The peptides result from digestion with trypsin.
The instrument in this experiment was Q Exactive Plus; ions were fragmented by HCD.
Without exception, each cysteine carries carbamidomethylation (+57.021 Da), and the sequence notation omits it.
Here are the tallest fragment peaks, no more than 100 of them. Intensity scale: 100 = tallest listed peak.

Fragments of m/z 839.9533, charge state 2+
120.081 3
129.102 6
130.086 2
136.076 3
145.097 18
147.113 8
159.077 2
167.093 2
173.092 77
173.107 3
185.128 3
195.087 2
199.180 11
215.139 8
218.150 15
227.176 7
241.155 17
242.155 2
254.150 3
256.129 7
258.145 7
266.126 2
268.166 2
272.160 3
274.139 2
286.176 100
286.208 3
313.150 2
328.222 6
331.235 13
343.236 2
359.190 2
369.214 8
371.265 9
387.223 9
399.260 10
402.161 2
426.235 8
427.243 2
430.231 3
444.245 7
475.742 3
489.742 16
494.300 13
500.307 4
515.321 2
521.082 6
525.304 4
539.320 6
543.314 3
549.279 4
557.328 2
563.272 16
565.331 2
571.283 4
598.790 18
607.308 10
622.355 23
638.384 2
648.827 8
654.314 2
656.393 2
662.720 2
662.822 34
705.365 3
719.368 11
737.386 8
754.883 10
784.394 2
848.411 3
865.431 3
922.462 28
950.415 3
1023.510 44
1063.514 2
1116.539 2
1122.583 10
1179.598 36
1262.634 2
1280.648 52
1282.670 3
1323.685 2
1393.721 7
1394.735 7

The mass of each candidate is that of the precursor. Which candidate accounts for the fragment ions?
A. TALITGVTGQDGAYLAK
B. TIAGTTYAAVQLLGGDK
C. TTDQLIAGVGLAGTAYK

Which one? A, TALITGVTGQDGAYLAK.

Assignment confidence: 99%
Peak annotations:
147.113,y1
218.150,y2
331.235,y3
494.300,y4
565.331,y5
622.355,y6
737.386,y7
922.462,y9
1023.510,y10
1122.583,y11
1179.598,y12
1280.648,y13
1393.721,y14
173.092,b2
286.176,b3
399.260,b4
500.307,b5
557.328,b6
656.393,b7
129.102,y1-H2O
130.086,y1-NH3
719.368,y7-H2O
848.411,y8-NH3
1262.634,y13-H2O
268.166,b3-H2O
539.320,b6-H2O
638.384,b7-H2O
145.097,a2
371.265,a4
159.077,int TG
185.128,int AL
199.180,int LI-CO
215.139,int IT
227.176,int LI
254.150,int ITG-H2O
258.145,int TGV
272.160,int ITG
328.222,int LIT
359.190,int TGVT
402.161,int TGQD
136.076,immonium Y
1394.735,y14 isotope